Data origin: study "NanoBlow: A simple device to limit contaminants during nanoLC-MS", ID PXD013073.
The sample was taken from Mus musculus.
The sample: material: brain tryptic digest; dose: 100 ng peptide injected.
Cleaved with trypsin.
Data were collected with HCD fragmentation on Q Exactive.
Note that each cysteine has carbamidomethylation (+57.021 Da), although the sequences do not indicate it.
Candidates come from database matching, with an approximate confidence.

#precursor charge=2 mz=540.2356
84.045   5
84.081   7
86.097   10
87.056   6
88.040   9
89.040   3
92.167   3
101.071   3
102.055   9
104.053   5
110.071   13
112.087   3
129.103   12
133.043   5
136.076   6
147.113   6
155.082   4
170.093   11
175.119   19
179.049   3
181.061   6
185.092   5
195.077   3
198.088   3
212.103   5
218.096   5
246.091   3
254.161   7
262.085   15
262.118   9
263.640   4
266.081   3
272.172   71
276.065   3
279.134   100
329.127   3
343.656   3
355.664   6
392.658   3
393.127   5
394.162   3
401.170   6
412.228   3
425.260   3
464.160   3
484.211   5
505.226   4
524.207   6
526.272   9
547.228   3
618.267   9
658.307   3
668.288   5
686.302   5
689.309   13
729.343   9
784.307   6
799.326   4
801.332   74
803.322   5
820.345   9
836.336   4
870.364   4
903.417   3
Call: RPSANCDPY
Reliability: high
Formula: C44H66N14O16S; Precursor mass error: +6.0 ppm; Matched intensity: 43%; Bonds covered: 5 of 8; Cleavage: one end was not made by the enzyme; Order taken from the database: R1-P2, S3-A4, P8-Y9
Labelled peaks: 87.056: N immonium; 88.040: D immonium; 112.087: R-NH3 immonium; 133.043: C(cam) immonium; 136.076: Y immonium; 254.161: b2; 263.640: b5++; 279.134: y2; 343.656: b6++; 392.658: b7-NH3++; 394.162: y3; 401.170: b7++; 412.228: b4; 526.272: b5; 658.307: a6; 668.288: b6-H2O; 686.302: b6; 784.307: b7-NH3; 801.332: b7